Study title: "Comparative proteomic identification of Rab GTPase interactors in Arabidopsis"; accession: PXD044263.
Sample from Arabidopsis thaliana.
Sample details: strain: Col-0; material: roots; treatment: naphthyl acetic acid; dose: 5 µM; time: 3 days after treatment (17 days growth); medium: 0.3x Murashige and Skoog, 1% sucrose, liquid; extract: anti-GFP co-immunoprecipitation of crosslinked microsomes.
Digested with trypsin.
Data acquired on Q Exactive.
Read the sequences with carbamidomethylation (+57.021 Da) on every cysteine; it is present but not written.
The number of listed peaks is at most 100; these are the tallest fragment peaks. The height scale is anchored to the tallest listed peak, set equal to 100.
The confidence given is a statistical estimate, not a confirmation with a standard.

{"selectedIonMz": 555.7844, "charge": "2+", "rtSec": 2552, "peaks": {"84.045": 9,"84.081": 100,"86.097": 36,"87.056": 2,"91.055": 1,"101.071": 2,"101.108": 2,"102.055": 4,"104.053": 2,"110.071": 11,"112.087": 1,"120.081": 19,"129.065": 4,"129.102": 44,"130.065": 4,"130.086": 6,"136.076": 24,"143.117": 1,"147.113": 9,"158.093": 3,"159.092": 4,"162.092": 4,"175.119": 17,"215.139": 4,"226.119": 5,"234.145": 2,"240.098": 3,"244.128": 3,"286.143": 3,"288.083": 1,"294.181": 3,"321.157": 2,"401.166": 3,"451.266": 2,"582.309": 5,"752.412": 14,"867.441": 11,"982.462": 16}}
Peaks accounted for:
m/z 175.119: y1
m/z 451.266: y3
m/z 582.309: y4
m/z 752.412: y6
m/z 867.441: y7
m/z 982.462: y8
m/z 244.128: b2
m/z 158.093: y1-NH3
m/z 321.157: y2-NH3
m/z 226.119: b2-H2O
m/z 101.108: a1
m/z 288.083: int. DDG
m/z 401.166: int. DDGL
m/z 84.081: K-NH3 immonium
m/z 86.097: L/I immonium
m/z 104.053: M immonium
m/z 112.087: R-NH3 immonium
m/z 136.076: Y immonium
Call: KDDGLMLYR (confidence 0.99)
PTMs: none
Molecular formula: C48H79N13O15S
Error: +0.3 ppm
Matched intensity: 65%
Backbone bonds with an ion: 6 of 8
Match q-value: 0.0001
Order taken from the database: G4-L5, L7-Y8